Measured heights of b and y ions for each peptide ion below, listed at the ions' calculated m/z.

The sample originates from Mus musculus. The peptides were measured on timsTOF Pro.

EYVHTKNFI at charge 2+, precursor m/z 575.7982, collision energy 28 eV
> 392.182 / 37 = b3
> 393.213 / 22 = y3
> 521.308 / 14 = y4
> 529.241 / 35 = b4
> 622.356 / 38 = y5
> 630.288 / 43 = b5
> 758.383 / 47 = b6
> 759.415 / 100 = y6
> 858.483 / 44 = y7
> 872.426 / 29 = b7
> 1019.495 / 23 = b8
> 1021.547 / 19 = y8

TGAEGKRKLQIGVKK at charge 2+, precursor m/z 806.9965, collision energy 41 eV
> 374.276 / 100 = y3
> 544.382 / 48 = y5
> 672.440 / 53 = y6
> 785.524 / 28 = y7
> 941.553 / 45 = b9

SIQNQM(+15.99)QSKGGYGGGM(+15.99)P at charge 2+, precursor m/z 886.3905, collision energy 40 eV
> 320.127 / 56 = y3
> 329.182 / 73 = b3
> 434.170 / 86 = y5
> 571.283 / 100 = b5
> 654.255 / 13 = y7
> 711.277 / 49 = y8
> 718.319 / 41 = b6
> 846.377 / 76 = b7
> 933.409 / 38 = b8

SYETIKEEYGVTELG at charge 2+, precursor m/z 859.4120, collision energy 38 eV
> 318.166 / 100 = y3
> 419.214 / 64 = y4
> 481.193 / 76 = b4
> 575.304 / 79 = y6
> 594.277 / 69 = b5
> 722.372 / 90 = b6
> 980.457 / 89 = b8

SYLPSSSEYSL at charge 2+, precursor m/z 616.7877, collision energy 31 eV
> 364.187 / 65 = b3
> 382.197 / 64 = y3
> 461.239 / 74 = b4
> 511.240 / 49 = y4
> 548.271 / 26 = b5
> 598.272 / 21 = y5
> 635.304 / 32 = b6
> 722.336 / 76 = b7
> 772.336 / 73 = y7
> 851.378 / 38 = b8
> 869.389 / 100 = y8
> 982.473 / 81 = y9
> 1014.441 / 73 = b9
> 1101.474 / 65 = b10

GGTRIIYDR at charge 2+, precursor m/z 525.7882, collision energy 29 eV
> 372.199 / 43 = b4
> 453.209 / 55 = y3
> 485.283 / 40 = b5
> 566.293 / 88 = y4
> 598.367 / 100 = b6
> 679.377 / 92 = y5
> 761.430 / 32 = b7
> 876.457 / 82 = b8

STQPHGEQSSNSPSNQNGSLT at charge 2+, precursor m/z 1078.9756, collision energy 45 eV
> 491.246 / 52 = y5
> 551.257 / 34 = b5
> 619.305 / 51 = y6
> 733.348 / 64 = y7
> 737.321 / 32 = b7
> 865.380 / 100 = b8
> 917.432 / 37 = y9
> 952.412 / 27 = b9
> 1004.464 / 48 = y10